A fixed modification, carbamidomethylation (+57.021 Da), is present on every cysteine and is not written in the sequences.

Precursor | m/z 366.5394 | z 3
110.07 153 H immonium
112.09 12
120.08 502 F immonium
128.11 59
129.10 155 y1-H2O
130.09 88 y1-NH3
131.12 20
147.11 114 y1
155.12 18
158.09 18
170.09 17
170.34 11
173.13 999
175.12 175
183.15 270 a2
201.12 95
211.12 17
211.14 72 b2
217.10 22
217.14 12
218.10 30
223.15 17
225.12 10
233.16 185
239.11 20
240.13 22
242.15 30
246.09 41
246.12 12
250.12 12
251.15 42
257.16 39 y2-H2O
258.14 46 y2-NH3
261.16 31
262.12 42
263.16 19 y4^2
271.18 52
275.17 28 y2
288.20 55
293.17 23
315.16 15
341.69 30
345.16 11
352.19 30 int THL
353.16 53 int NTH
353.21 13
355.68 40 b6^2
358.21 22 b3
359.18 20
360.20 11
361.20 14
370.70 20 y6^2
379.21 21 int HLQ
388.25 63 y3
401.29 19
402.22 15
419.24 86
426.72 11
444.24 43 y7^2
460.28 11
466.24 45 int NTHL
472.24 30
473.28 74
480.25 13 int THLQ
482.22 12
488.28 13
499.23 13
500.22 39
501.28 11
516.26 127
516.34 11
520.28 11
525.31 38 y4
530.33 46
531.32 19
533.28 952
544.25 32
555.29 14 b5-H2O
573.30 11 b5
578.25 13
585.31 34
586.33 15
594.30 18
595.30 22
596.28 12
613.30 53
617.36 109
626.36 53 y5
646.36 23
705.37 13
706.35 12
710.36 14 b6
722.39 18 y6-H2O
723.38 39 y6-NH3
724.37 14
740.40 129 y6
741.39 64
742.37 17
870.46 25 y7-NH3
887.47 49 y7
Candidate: PLFNTHLQK
Match confidence: 0.99
Molecular formula: C51H80N14O13
Precursor error: -6.0 ppm
Matched intensity: 35%
Bond coverage: 7 of 8
Organism: Homo sapiens
Precursor neutral mass: 1096.596 Da
Order not fixed by the main ion series: P1-L2

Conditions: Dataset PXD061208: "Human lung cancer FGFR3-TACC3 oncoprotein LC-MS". The sample under study is from Homo sapiens. RIPA lysis, anti-FLAG M2 bead immunoprecipitation, FASP trypsin digestion; nanoLC (C18, 60 min gradient) on Orbitrap Exploris 480 with FAIMS (-40/-60 V), DDA HCD, label-free. The sample: strain: A549; material: cell lysate immunoprecipitate; extract: anti-FLAG immunoprecipitation. Digestion of the proteins employed trypsin. Data were collected with HCD fragmentation on Orbitrap Exploris 480.